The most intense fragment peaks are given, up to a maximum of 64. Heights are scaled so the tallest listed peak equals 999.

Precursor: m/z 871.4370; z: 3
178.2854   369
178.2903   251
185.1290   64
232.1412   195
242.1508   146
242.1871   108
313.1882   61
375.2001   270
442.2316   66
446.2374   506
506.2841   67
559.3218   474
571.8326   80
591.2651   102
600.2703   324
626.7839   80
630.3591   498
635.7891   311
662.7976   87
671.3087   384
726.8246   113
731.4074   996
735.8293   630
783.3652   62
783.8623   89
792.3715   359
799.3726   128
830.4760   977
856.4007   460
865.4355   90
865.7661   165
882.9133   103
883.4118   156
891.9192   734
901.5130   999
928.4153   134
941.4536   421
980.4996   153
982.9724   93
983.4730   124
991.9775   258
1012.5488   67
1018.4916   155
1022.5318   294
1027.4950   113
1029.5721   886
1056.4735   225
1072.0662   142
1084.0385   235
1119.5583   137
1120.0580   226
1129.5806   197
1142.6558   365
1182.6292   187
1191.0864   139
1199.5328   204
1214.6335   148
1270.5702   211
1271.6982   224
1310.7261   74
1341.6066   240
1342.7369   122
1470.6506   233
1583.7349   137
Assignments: 232.1412 [y2], 375.2001 [y3], 446.2374 [y4], 559.3218 [y5], 630.3591 [y6], 731.4074 [y7], 830.4760 [y8], 901.5130 [y9], 1029.5721 [y10], 1142.6558 [y11], 571.8326 [y11(2+)], 1271.6982 [y12], 1342.7369 [y13], 671.3087 [b5], 799.3726 [b6], 928.4153 [b7], 1056.4735 [b8], 1199.5328 [b9], 600.2703 [b9(2+)], 1270.5702 [b10], 635.7891 [b10(2+)], 1341.6066 [b11], 1470.6506 [b12], 735.8293 [b12(2+)], 1583.7349 [b13], 792.3715 [b13(2+)], 856.4007 [b14(2+)], 891.9192 [b15(2+)], 941.4536 [b16(2+)], 991.9775 [b17(2+)], 1027.4950 [b18(2+)], 1084.0385 [b19(2+)], 1119.5583 [b20(2+)], 1191.0864 [b21(2+)], 1012.5488 [y10-17], 506.2841 [y10-18(2+)], 591.2651 [b9-18(2+)], 626.7839 [b10-18(2+)], 662.7976 [b11-17(2+)], 726.8246 [b12-18(2+)], 783.3652 [b13-18(2+)], 783.8623 [b13-17(2+)], 882.9133 [b15-18(2+)], 883.4118 [b15-17(2+)], 982.9724 [b17-18(2+)], 983.4730 [b17-17(2+)], 1018.4916 [b18-18(2+)], 865.4355 [prec-18(3+)], 865.7661 [prec-17(3+)], 185.1290 [int AI], 242.1508 [int LQ], 313.1882 [int LQA], 442.2316 [int AELQ], 1120.0580 [b20(2+) iso1]
Candidate: ERQEQQEQE(+14.02)AAELQAVTAIAE(+14.02)GR 0.90
Mods: methylation on E9 and methylation on E21 | Elemental formula: C107H178N34O42 | Calculated mass: 2611.2838 Da | Mass error: +2.1 ppm | Explained intensity: 88% | Bonds covered: 17 of 22 | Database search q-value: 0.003 | Organism: Escherichia coli | Neutral mass: 2611.289 Da | Order not fixed by the main ion series: E1-Q5, G22-R23

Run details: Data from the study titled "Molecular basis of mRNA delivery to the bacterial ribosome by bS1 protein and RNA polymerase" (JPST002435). Sampled organism(s): Escherichia coli. Recorded for this sample: fraction: peptide SEC fraction 7. Proteins were proteolysed with trypsin. The instrument was Orbitrap Fusion Lumos, and the fragmentation method was HCD.